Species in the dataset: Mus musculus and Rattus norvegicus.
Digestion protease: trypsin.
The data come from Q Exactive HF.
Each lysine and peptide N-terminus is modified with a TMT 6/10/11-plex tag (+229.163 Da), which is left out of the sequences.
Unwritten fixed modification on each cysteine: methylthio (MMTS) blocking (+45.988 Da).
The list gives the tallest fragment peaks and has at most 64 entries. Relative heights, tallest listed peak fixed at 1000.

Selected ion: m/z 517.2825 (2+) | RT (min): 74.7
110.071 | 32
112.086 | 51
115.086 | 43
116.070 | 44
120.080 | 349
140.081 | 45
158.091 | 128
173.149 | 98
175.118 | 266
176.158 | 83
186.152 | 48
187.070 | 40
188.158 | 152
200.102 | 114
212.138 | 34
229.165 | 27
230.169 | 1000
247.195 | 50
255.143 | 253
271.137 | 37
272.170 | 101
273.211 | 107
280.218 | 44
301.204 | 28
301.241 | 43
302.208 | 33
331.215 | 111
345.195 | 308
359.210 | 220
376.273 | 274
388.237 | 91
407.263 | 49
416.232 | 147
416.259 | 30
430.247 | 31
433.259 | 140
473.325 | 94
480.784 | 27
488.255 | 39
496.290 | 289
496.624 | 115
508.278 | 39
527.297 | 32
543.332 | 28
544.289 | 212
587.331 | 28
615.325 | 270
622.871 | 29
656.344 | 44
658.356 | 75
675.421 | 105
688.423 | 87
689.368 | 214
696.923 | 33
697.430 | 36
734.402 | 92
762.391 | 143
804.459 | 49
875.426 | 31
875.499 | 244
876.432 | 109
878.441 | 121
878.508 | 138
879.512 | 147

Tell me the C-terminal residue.
That is arginine (R).

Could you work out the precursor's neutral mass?
With 1.00728 as the proton mass, (m/z − 1.00728) × 2 = 1032.550 Da.

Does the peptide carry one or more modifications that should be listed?
No reportable modification.

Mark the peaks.
whole tag at 230.169, imm F at 120.080, b1 at 345.195, b4 at 615.325, y1 at 175.118, y2-NH3 at 255.143, y6 at 689.368, b3 at 544.289, b2 at 416.232, b5 at 762.391, y1-NH3 at 158.091, y2 at 272.170, a5 at 734.402, a2 at 388.237, imm R-NH3 at 112.086, parent-H2O++ at 508.278, internal AQA at 271.137, a4 at 587.331

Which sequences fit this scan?
1. DAQAFPR, 0.99